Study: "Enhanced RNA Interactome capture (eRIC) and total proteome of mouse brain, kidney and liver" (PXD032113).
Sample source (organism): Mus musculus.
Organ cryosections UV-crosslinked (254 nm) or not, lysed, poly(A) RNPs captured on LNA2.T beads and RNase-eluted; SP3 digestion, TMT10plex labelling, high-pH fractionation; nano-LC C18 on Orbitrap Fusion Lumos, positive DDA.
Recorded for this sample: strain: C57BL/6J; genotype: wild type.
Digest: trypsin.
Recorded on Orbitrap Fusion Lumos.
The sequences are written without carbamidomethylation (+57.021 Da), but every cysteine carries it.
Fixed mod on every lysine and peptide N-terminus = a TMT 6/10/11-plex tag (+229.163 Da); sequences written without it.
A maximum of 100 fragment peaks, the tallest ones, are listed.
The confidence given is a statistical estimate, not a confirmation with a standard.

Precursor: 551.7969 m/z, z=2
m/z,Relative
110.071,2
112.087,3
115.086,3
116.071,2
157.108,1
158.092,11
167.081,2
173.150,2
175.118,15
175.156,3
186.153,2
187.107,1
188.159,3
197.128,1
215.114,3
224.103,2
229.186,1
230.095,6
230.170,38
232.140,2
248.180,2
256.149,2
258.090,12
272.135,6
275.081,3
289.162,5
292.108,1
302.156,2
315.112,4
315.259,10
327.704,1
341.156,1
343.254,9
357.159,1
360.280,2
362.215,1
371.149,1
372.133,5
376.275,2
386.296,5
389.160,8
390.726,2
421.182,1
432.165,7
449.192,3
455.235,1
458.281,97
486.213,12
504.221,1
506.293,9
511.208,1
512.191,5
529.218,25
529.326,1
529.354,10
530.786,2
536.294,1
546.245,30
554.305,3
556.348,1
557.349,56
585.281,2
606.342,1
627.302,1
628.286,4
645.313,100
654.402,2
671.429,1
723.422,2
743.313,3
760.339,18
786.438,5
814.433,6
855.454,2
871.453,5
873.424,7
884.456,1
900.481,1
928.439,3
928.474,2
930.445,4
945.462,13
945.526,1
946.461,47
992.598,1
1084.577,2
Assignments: {"y1 +R": 175.118, "y2 +G": 232.140, "y3 +G": 289.162, "y4 +C": 449.192, "y5 +P": 546.245, "y6 +V": 645.313, "y7 +D": 760.339, "b1 +L": 343.254, "b2 +D": 458.281, "b3 +V": 557.349, "b4 +P": 654.402, "b5 +C": 814.433, "b6 +G": 871.453, "b7 +G": 928.474, "y1-18": 157.108, "y1-17": 158.092, "y2-17": 215.114, "y3-17": 272.135, "y4-17": 432.165, "y5-17": 529.218, "y6-17": 628.286, "y7-17": 743.313, "a1": 315.259, "a3": 529.354, "a5": 786.438, "a7": 900.481, "int(VP)": 197.128, "int(PC-28)": 230.095, "int(PC)": 258.090, "int(CGG)": 275.081, "int(PCG)": 315.112, "int(VPC)": 357.159, "int(PCGG)": 372.133, "imm. R-17": 112.087, "intact tag": 230.170}
Candidates: {"LDVPCGGR": "99%"}
Precursor error: -1.0 ppm | Matched intensity: 74% | Bonds covered: 7 of 7 | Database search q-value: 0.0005 | Protein: Collagen alpha-2(IV) chain (Col4a2, P08122) | Order taken from the database: none